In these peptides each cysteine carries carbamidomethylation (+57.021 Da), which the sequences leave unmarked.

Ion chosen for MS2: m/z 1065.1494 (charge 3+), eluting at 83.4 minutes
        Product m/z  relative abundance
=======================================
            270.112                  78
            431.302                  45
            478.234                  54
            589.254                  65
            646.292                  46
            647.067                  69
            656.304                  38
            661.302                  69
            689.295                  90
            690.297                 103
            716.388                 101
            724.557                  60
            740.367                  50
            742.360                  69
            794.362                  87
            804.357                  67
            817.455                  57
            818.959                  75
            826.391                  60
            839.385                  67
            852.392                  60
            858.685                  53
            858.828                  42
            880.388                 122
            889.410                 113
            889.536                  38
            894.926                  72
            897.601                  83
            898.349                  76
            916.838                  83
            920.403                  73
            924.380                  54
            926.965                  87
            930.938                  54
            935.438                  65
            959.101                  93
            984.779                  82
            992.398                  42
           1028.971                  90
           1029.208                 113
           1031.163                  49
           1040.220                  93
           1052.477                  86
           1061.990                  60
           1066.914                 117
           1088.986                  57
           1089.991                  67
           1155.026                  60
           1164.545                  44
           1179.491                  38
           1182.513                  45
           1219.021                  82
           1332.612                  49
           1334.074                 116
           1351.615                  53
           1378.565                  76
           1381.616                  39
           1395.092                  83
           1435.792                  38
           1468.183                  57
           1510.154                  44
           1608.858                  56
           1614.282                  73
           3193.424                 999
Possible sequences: {"IEYACTEGFHLIGDPIAECQENLDWGR": "90%"}
PTMs: only the fixed ones; Molecular formula: C139H205N37O46S2; Calculated mass: 3192.4281 Da; Error: -0.5 ppm; Matched intensity: 38%; Backbone bonds with an ion: 11 of 26; Protein: Complement component C7 (c7a, A0A6P6P9D4); Residues whose order the peaks leave open: I1-G8, H10-L11, G13-D14, A17-E18, E21-G26
Interpreted peaks:
ion	m/z
prec	3193.424
y15^2	880.388
y7	889.410
y11^2	689.295
y13^2	794.362
b11^2	661.302
y6-18	742.360
y9^2	589.254
b17-18^2	935.438
b15^2	852.392
y18^2	1061.990
y20-18^2	1155.026
b19^2	1088.986
b8	924.380
b26^2	1510.154

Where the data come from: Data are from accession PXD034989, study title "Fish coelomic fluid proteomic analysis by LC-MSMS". Digestion enzyme: trypsin. Spectra from timsTOF Pro.